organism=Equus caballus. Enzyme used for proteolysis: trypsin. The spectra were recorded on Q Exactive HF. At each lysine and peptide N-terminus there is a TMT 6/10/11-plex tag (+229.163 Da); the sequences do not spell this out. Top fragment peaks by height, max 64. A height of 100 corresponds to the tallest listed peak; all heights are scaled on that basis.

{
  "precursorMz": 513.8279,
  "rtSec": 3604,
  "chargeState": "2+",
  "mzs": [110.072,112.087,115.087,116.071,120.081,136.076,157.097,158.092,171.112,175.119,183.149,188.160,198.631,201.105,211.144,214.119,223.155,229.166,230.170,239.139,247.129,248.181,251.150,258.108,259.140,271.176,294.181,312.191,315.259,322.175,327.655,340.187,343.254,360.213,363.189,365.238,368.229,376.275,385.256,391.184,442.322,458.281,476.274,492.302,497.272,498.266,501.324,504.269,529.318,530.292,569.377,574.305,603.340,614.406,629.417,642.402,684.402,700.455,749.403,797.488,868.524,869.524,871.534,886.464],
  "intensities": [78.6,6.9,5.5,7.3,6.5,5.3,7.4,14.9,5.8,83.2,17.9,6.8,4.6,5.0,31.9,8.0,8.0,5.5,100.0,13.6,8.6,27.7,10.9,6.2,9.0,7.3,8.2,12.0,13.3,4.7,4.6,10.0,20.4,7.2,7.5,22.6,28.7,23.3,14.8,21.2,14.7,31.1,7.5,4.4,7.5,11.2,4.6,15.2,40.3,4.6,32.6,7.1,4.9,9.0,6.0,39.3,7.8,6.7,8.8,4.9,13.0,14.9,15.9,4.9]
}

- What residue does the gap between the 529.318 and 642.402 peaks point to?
  Difference 113.084, in line with leucine or isoleucine (L/I) (residue mass 113.084).

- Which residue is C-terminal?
  Residue: arginine (R).

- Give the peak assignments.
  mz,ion
175.119,y1 +R
385.256,y3 +PI
569.377,y5 +AI
684.402,y6 +D
343.254,b1 +L
458.281,b2 +D
529.318,b3 +A
642.402,b4 +I
158.092,y1-NH3
271.176,y2-NH3
368.229,y3-NH3
315.259,a1
501.324,a3
614.406,a4
112.087,immonium R-NH3
230.170,cleaved tag

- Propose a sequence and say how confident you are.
  LDAIPIR (high, 99%)